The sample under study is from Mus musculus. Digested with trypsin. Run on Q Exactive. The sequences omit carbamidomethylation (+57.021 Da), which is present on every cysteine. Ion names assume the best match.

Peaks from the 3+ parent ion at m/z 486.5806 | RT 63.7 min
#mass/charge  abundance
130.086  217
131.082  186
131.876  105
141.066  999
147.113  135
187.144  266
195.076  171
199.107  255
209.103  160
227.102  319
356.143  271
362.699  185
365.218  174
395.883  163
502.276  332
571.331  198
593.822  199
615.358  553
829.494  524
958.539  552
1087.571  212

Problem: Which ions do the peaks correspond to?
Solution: y1-NH3 at 130.086; a2 at 131.082; b2-H2O at 141.066; y1 at 147.113; internal PE-CO at 199.107; internal HA at 209.103; internal PE at 227.102; internal PEE at 356.143; y3 at 365.218; y4 at 502.276; y5 at 615.358; y7 at 829.494; y8 at 958.539; y9 at 1087.571

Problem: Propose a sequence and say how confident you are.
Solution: GTDPEETILHAFK (prob. 0.99)

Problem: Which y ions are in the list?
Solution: y1, y3, y4, y5, y7, y8 and y9.

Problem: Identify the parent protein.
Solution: Myosin regulatory light chain 10 (Myl10, Q62082), residues 128 to 140.

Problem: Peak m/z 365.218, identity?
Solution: That's y3 at m/z 365.218, in other words the last 3 residues (AFK), charge 1+.